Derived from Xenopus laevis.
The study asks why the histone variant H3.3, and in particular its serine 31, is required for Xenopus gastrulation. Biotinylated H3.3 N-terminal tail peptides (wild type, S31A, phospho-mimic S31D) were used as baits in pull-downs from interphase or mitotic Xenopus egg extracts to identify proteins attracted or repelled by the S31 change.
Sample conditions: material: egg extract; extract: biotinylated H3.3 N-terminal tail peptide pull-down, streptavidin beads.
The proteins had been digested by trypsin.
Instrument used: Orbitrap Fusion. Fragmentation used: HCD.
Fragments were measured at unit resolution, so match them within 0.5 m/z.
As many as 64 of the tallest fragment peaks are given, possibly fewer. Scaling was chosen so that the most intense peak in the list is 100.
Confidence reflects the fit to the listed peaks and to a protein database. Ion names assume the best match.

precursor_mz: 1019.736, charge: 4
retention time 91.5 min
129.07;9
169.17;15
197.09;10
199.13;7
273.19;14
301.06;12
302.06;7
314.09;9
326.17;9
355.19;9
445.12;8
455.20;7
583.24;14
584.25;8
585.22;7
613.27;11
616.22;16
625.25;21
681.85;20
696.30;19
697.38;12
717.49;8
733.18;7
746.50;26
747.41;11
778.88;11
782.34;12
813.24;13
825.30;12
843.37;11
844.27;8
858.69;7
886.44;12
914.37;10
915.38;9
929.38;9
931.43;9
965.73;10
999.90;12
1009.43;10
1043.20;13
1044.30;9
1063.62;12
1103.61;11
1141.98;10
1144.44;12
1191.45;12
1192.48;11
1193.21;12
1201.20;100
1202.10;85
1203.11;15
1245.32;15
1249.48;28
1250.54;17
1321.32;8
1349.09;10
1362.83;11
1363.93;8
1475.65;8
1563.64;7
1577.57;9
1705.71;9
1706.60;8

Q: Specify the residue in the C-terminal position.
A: Lysine [K].

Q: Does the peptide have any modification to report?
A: No modifications to list.

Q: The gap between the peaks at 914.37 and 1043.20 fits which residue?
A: The gap equals 128.83 and corresponds to glutamate (E), which has a residue mass of 129.04.

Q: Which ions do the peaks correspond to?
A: 355.19 = y3, 613.27 = y5, 843.37 = y7, 914.37 = y8, 1043.20 = y9, 1144.44 = y10, 1245.32 = y11, 1475.65 = y13, 1705.71 = y15, 1201.20 = y21^2, 1321.32 = y35^3, 301.06 = b2, 445.12 = b4, 886.44 = b8, 1249.48 = b11, 625.25 = b11^2, 681.85 = b12^2, 746.50 = b13^2, 129.07 = y1-H2O, 825.30 = y7-H2O, 273.19 = a2, 1044.30 = y9 13C, 1706.60 = y15 13C

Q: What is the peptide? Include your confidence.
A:
#1 NWGSIKEAFSEIEAIPVEEQIETTETTEATEEEHAK (0.99)

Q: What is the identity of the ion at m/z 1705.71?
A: Assignment for m/z 1705.71: y15, i.e. the last 15 residues (ETTETTEATEEEHAK), charge 1+.